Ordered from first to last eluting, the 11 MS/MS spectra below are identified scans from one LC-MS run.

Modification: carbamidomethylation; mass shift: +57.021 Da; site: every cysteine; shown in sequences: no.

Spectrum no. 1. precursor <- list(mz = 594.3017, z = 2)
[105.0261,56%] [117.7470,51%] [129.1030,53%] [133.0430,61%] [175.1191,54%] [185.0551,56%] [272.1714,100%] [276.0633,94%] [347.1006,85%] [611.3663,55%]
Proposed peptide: CDANVSLRPR, 0.90
Annotation: 272.1714: y2, 276.0633: b2, 347.1006: b3, 133.0430: a1, 611.3663: y5-NH3, 175.1191: y1

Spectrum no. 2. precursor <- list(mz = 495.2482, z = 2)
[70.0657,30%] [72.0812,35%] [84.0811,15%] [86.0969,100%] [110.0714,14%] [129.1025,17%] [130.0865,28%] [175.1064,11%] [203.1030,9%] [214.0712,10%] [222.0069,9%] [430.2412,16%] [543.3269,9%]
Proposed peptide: TTEDLPGTR, 0.90
Annotation: 86.0969: immonium L/I, 70.0657: immonium P, 430.2412: y4, 175.1064: a2, 543.3269: y5, 203.1030: b2

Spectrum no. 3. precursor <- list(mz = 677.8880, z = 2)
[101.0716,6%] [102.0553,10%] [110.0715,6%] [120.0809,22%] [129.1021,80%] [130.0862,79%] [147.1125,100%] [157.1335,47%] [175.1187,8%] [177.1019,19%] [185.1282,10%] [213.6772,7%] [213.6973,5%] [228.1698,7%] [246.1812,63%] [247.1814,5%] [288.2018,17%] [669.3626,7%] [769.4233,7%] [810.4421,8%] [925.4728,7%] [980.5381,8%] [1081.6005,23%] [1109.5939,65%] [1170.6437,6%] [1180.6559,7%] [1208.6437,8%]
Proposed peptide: ALDNVRPTLEVK, 0.90
Annotation: 147.1125: y1, 129.1021: y1-H2O, 130.0862: y1-NH3, 1109.5939: b10, 246.1812: y2, 157.1335: a2, 1081.6005: a10, 185.1282: b2, 102.0553: immonium E, 980.5381: b9, 669.3626: b6, 228.1698: y2-H2O, 1170.6437: y10

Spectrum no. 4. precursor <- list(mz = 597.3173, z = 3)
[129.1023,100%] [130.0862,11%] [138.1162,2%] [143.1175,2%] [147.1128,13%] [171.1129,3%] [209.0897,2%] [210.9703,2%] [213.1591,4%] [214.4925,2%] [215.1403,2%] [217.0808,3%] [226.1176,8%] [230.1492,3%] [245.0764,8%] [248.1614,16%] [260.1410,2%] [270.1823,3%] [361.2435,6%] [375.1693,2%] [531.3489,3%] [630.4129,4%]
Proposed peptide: MKDEAGGDDKLVAVLTK, 0.90
Annotation: 129.1023: y1-H2O, 248.1614: y2, 147.1128: y1, 130.0862: y1-NH3, 361.2435: y3, 630.4129: y6, 531.3489: y5, 270.1823: int. VAV, 230.1492: y2-H2O, 260.1410: b2, 375.1693: b3

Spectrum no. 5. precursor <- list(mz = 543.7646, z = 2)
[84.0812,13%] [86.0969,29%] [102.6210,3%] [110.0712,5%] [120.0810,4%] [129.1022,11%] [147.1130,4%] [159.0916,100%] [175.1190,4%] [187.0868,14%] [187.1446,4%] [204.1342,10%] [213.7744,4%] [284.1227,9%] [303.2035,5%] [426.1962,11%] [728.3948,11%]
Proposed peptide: DGWPADAAVGK, 0.90
Annotation: 159.0916: immonium W, 84.0812: immonium K-NH3, 129.1022: y1-H2O, 728.3948: y8, 426.1962: int. PADAA, 204.1342: y2, 284.1227: int. PAD, 303.2035: y3, 147.1130: y1

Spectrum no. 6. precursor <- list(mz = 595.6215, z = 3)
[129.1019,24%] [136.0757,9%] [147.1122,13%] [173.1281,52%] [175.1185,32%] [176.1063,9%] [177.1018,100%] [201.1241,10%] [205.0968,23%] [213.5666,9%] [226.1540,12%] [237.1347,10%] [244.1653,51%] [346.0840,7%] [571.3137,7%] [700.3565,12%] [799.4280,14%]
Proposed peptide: GFTDDDVVHVEGGVNPK, 0.90
Annotation: 177.1018: a2, 244.1653: y2, 129.1019: y1-H2O, 205.0968: b2, 799.4280: y8, 147.1122: y1, 700.3565: y7, 226.1540: y2-H2O, 237.1347: int. VH, 571.3137: y6, 346.0840: int. DDD

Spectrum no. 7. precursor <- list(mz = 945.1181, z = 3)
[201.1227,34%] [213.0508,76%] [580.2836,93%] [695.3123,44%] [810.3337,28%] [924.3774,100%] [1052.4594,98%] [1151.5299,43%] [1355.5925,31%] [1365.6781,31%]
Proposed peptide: LSSDSAWEHDVQITLVKNDDYQGGR, 0.90
Annotation: 924.3774: y8, 1052.4594: y9, 580.2836: y5, 695.3123: y6, 1151.5299: y10, 201.1227: b2, 1355.5925: b12, 1365.6781: y12, 810.3337: y7

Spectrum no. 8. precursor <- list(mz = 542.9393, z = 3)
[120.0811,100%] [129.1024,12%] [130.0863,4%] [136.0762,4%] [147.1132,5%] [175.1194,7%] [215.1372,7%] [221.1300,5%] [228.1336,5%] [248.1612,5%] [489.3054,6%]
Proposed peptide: LNEGEAFETFLQTK, 0.90
Annotation: 120.0811: immonium F, 129.1024: y1-H2O, 489.3054: y4, 248.1612: y2, 147.1132: y1, 228.1336: b2, 130.0863: y1-NH3

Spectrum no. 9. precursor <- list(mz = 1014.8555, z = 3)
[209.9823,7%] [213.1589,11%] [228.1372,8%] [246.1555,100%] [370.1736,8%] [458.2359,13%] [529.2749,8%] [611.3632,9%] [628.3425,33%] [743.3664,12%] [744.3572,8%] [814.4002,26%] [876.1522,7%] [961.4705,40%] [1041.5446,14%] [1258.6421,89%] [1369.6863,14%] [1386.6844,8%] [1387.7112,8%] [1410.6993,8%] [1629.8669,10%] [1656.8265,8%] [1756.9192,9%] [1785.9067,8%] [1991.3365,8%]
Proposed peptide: LVAGGGRPEGFPTGNFVQPTVFADVAPDAR, 0.90
Annotation: 246.1555: y2, 1258.6421: y12, 961.4705: y9, 628.3425: y6, 814.4002: y8, 1369.6863: y13-NH3, 1041.5446: b11, 458.2359: y4, 743.3664: y7, 213.1589: b2, 611.3632: b7, 529.2749: y5, 1785.9067: y17-H2O, 370.1736: int. PTGN, 1386.6844: y13, 1656.8265: b17, 1410.6993: b15

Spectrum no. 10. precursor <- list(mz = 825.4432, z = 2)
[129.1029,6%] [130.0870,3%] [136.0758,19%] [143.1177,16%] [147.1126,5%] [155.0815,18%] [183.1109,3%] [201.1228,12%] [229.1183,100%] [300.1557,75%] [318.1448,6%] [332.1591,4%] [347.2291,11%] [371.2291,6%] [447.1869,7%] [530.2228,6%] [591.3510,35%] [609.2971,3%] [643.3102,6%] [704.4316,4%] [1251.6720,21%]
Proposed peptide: IDAVPGYETLPFSLK, 0.99
Annotation: 229.1183: b2, 300.1557: b3, 591.3510: y5, 1251.6720: y11, 136.0758: immonium Y, 155.0815: int. PG, 201.1228: a2, 347.2291: y3, 447.1869: int. PGYE, 318.1448: int. PGY, 129.1029: y1-H2O, 147.1126: y1, 332.1591: int. PFS, 704.4316: y6, 130.0870: y1-NH3

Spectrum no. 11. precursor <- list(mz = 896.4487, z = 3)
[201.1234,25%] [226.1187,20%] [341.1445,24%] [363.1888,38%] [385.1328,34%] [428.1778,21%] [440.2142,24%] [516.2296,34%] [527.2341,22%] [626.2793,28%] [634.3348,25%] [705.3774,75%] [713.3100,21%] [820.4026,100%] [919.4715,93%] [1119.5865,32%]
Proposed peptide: EASDLVSPQDVADLQSLVDAGTLTDK, 0.90
Annotation: 820.4026: y8, 919.4715: y9, 705.3774: y7, 363.1888: y3, 516.2296: b5, 385.1328: b4-H2O, 1119.5865: y11, 626.2793: int. PQDVAD, 634.3348: y6, 201.1234: int. SL, 440.2142: int. PQDV, 341.1445: int. PQD, 428.1778: int. SPQD, 226.1187: int. PQ

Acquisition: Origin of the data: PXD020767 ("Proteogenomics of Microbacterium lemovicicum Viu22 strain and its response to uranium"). The sample derives from Microbacterium sp. LEw-1055. Shotgun proteomics of the bacterium Microbacterium lemovicicum Viu22 exposed to 10 µM uranyl nitrate versus an untreated control, sampled at 30 min, 4 h and 24 h. Proteins were identified against a database derived from the strain's complete genome. Sample conditions: strain: Viu22. Protein cleavage by trypsin. Measured on Q Exactive HF.